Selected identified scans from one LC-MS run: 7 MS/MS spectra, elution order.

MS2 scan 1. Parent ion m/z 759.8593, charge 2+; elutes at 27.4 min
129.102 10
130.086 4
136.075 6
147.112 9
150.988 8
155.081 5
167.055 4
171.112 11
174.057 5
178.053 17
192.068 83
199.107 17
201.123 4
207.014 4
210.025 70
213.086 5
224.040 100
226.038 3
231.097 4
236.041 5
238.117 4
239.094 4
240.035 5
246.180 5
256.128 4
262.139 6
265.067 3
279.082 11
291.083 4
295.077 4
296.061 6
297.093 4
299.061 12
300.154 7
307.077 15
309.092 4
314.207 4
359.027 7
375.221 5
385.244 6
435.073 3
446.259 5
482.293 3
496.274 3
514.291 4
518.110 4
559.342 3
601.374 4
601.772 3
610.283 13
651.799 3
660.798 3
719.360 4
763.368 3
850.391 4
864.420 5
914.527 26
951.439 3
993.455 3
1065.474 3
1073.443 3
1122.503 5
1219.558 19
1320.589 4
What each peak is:
y(1) +K	147.112
y(2) +D	262.139
y(3) +L	375.221
y(6) +SEQ	719.360
y(7) +M	850.391
y(8) +T	951.439
y(9) +N	1065.474
y(10) +G	1122.503
y(11) +P	1219.558
y(11)^2+	610.283
y(12) +T	1320.589
y(12)^2+	660.798
b(2) +TP	199.107
b(3) +T	300.154
y(1)-H2O	129.102
y(1)-NH3	130.086
y(11)-NH3^2+	601.772
y(12)-H2O^2+	651.799
a(2)	171.112
Best match: TPTPGNTMSEQLDK (0.99)
Share of listed intensity explained: 21%
Residues whose order the peaks leave open: T1-P2, S9-Q11

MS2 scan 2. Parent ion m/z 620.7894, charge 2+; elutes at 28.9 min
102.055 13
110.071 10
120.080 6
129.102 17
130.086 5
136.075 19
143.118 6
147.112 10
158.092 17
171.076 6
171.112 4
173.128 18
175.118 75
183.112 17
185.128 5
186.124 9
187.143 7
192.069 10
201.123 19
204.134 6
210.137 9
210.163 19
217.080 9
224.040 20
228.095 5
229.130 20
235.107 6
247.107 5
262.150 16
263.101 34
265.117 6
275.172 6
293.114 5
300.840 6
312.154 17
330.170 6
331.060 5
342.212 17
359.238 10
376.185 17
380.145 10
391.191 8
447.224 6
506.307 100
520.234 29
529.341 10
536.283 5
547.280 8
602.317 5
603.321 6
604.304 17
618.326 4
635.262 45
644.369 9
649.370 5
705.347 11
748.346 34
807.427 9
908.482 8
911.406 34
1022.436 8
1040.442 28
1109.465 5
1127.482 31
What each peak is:
y(1) +R	175.118
y(2) +S	262.150
y(3) +E	391.191
y(4) +E	520.234
y(5) +D	635.262
y(6) +L	748.346
y(7) +Y	911.406
y(8) +E	1040.442
y(9) +S	1127.482
b(2) +LS	201.123
y(1)-NH3	158.092
y(8)-H2O	1022.436
y(9)-H2O	1109.465
b(2)-H2O	183.112
b(3)-H2O	312.154
a(2)	173.128
SE internal	217.080
EY-CO internal	265.117
EY internal	293.114
SEY internal	380.145
imm E	102.055
imm Y	136.075
Best match: LSEYLDEESR (0.99)
Share of listed intensity explained: 49%
Residues whose order the peaks leave open: none

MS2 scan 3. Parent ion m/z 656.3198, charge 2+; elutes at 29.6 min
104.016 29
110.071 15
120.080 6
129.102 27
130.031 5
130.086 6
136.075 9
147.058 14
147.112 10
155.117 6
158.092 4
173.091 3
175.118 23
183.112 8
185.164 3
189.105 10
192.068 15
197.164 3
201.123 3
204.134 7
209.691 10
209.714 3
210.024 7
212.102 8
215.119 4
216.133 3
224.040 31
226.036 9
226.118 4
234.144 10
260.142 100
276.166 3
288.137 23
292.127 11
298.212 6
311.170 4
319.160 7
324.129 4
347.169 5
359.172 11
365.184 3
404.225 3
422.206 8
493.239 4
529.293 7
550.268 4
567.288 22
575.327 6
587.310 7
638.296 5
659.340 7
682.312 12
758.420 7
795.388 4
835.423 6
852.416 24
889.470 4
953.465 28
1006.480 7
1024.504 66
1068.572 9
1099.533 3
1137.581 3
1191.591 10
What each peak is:
y(1) +R	175.118
y(2) +T	276.166
y(3) +Q	404.225
y(4) +Y	567.288
y(5) +D	682.312
y(6) +I	795.388
y(7) +G	852.416
y(8) +T	953.465
y(9) +A	1024.504
y(10) +I	1137.581
b(2) +C[+71.0371]I	288.137
b(3) +A	359.172
y(1)-NH3	158.092
y(9)-H2O	1006.480
a(1)	147.058
a(2)	260.142
AT internal	173.091
YQ internal	292.127
imm Y	136.075
Best match: C[+71.0371]IATGIDYQTR (0.90)

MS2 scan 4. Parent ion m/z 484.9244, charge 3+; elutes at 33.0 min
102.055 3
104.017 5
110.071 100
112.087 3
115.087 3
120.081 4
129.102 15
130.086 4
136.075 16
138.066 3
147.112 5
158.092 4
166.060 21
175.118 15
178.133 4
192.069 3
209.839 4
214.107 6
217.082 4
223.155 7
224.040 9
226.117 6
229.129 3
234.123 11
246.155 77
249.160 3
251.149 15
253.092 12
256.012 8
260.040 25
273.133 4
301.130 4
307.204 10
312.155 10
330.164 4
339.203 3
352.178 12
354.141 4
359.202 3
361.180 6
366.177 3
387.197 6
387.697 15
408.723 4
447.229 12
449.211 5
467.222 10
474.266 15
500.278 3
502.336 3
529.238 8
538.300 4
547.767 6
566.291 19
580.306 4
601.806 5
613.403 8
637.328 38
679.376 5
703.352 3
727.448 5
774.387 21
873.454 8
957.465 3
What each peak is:
y(1) +R	175.118
y(2) +A	246.155
y(3) +D	361.180
y(4) +L	474.266
y(5) +Y	637.328
y(6) +H	774.387
y(6)^2+	387.697
y(7) +V	873.454
y(10)^2+ +DTL	601.806
y(11)^3+ +H	447.229
b(2) +IH	251.149
b(3) +D	366.177
b(4) +T	467.222
b(5) +L	580.306
b(6) +V	679.376
b(7)^2+ +H	408.723
y(1)-NH3	158.092
y(2)-NH3	229.129
b(4)-H2O	449.211
a(2)	223.155
DT internal	217.082
HD internal	253.092
HY-CO internal	273.133
HY internal	301.130
DTL-H2O internal	312.155
DTL internal	330.164
HDT internal	354.141
HYLD internal	529.238
imm H	110.071
imm R-NH3	112.087
imm Y	136.075
Best match: IHDTLVHYLDAR (0.99)
Share of listed intensity explained: 66%
Residues whose order the peaks leave open: none

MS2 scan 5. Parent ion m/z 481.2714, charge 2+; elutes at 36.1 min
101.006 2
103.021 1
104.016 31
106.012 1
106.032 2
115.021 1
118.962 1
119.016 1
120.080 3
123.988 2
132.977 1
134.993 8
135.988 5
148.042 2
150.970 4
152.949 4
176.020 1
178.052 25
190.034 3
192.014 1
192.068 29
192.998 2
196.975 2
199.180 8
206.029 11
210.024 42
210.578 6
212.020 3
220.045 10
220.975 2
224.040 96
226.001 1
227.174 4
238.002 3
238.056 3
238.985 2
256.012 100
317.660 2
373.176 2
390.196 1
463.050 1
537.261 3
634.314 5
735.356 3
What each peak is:
y(3) +QDK	390.196
y(4) +F	537.261
y(5) +P	634.314
y(5)^2+	317.660
y(6) +T	735.356
b(2) +LL	227.174
a(2)	199.180
imm F	120.080
Best match: LLTPFQDK (0.90)
Share of listed intensity explained: 6%
Residues whose order the peaks leave open: Q6-K8

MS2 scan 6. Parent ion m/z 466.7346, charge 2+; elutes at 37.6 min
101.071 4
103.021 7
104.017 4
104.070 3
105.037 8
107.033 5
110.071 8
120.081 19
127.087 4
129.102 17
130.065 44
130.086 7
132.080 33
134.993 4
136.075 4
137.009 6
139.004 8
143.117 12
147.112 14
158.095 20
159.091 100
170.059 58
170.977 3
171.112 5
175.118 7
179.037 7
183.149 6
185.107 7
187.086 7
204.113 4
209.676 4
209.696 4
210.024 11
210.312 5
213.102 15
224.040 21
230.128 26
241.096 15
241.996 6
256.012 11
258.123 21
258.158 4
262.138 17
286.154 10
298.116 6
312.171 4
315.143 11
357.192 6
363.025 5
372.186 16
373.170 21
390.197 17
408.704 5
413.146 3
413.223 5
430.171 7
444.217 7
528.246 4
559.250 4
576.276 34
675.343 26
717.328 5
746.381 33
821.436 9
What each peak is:
y(1) +K	147.112
y(2) +D	262.138
y(3) +Q	390.197
y(4) +W	576.276
y(5) +V	675.343
y(6) +A	746.381
b(2) +WA	258.123
b(3) +V	357.192
y(1)-H2O	129.102
y(1)-NH3	130.086
y(3)-H2O	372.186
y(3)-NH3	373.170
y(4)-NH3	559.250
a(2)	230.128
AV-CO internal	143.117
AV internal	171.112
VW-CO internal	258.158
VW internal	286.154
WQ internal	315.143
WQD internal	430.171
imm Q	101.071
imm W	159.091
Best match: WAVWQDK (0.99)
Share of listed intensity explained: 49%
Residues whose order the peaks leave open: none

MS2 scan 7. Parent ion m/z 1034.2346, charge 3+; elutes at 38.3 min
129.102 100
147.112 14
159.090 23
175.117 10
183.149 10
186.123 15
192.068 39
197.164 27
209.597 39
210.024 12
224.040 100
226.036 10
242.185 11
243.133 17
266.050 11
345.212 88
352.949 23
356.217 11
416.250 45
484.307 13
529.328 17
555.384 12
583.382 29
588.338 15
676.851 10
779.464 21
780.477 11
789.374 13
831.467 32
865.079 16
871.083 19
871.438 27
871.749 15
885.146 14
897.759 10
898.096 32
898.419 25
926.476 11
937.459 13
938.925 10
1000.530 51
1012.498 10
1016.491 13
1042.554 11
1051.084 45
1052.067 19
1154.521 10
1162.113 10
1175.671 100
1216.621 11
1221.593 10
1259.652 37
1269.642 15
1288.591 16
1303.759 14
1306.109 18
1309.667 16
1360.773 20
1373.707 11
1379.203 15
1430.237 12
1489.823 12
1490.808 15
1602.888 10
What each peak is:
y(1) +K	147.112
y(3) +PT	345.212
y(4) +A	416.250
y(5) +L	529.328
y(7) +HL	779.464
y(11)	1175.671
y(11)^2+	588.338
y(12) +K	1303.759
y(13) +G	1360.773
y(14) +E	1489.823
y(15) +L	1602.888
y(20)^2+	1051.084
y(24)^2+	1259.652
y(26)^2+ +EV	1373.707
y(27)^2+ +L	1430.237
b(2) +KI	242.185
b(4) +LE	484.307
b(5) +V	583.382
b(9)	1000.530
b(12) +PTA	1269.642
y(1)-H2O	129.102
y(20)-NH3^2+	1042.554
b(13)-H2O^2+	676.851
a(5)	555.384
ILE internal	356.217
Best match: KILEVSNTDPTATQLEGKPLADHLLAPTK (0.99)
Share of listed intensity explained: 49%
Residues whose order the peaks leave open: K1-I2, S6-D9, P10-A12, T13-Q14, P19-D22, H23-L24, P27-T28

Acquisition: The protein sample was treated with trypsin for digestion. The experiment used Q Exactive HF as its mass spectrometer.